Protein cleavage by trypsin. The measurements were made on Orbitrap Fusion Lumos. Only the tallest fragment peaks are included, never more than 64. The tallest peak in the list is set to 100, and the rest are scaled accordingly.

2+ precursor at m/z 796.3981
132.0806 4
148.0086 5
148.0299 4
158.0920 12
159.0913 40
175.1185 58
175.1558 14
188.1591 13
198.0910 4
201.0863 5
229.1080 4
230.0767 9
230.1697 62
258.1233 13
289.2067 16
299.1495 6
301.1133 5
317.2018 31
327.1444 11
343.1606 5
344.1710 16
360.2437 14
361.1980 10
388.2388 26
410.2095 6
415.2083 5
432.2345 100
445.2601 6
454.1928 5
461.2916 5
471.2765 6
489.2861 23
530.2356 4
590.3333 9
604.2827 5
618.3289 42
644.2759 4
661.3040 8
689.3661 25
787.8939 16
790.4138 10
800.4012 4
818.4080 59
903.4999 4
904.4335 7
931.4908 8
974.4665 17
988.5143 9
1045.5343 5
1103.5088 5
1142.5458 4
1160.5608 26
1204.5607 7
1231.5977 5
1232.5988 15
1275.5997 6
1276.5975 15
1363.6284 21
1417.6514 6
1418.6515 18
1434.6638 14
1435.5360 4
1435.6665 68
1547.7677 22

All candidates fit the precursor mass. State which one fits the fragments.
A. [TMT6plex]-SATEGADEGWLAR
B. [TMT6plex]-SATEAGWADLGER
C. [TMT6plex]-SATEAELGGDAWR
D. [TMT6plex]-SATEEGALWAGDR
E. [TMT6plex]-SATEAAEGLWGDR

Option: C; peptide: [TMT6plex]-SATEAELGGDAWR. Totals of matched b and y ions: 10 for A, 12 for B, 20 for C, 12 for D and 11 for E.

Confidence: 99%
Explained peaks: 158.0920 -> y1-NH3 | 159.0913 -> immonium W | 175.1185 -> y1 | 201.0863 -> internal-EA | 230.0767 -> internal-GGD | 230.1697 -> tag ion | 258.1233 -> internal-AW | 289.2067 -> a1 | 301.1133 -> internal-GGDA | 317.2018 -> b1 | 343.1606 -> internal-LGGD | 344.1710 -> y2-NH3 | 360.2437 -> a2 | 361.1980 -> y2 | 388.2388 -> b2 | 415.2083 -> y3-NH3 | 432.2345 -> y3 | 461.2916 -> a3 | 471.2765 -> b3-H2O | 489.2861 -> b3 | 530.2356 -> y4-NH3 | 590.3333 -> a4 | 604.2827 -> y5 | 618.3289 -> b4 | 644.2759 -> y6-NH3 | 661.3040 -> y6 | 689.3661 -> b5 | 790.4138 -> a6 | 800.4012 -> b6-H2O | 818.4080 -> b6 | 903.4999 -> a7 | 931.4908 -> b7 | 974.4665 -> y9 | 988.5143 -> b8 | 1045.5343 -> b9 | 1103.5088 -> y10 | 1142.5458 -> b10-H2O | 1160.5608 -> b10 | 1204.5607 -> y11 | 1231.5977 -> b11 | 1275.5997 -> y12